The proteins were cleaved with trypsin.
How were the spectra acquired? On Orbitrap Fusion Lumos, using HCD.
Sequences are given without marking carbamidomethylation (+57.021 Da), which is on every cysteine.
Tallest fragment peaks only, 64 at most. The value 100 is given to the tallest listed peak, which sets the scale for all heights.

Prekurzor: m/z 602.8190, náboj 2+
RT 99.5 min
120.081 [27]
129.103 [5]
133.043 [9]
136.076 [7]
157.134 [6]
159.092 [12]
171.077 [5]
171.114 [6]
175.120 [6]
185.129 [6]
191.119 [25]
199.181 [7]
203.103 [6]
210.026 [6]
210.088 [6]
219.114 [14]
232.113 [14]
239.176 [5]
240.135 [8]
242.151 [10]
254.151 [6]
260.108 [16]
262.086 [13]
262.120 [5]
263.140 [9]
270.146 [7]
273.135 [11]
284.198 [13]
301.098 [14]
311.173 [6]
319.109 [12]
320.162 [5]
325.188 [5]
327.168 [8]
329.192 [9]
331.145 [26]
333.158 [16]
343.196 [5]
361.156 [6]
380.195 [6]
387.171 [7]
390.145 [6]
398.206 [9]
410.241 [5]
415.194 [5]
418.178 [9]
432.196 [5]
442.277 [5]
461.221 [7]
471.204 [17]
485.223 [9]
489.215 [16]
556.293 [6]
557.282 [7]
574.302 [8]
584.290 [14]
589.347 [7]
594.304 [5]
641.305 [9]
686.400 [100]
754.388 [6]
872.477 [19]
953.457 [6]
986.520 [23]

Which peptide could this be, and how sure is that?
{"AFNWPFLGPR": 0.99}

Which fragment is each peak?
686.400 = y6, 120.081 = F immonium, 191.119 = a2, 986.520 = y8, 872.477 = y7, 333.158 = b3, 219.114 = b2, 159.092 = W immonium, 329.192 = y3, 589.347 = y5, 175.120 = y1, 442.277 = y4, 594.304 = prec-NH3(2+)

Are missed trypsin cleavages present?
The peptide contains none.

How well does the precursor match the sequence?
Theoretical m/z = 602.8167, thus error = +3.8 ppm.

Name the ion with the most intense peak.
m/z 686.400 is assigned as y6, that is, the last 6 residues (PFLGPR), charge 1+.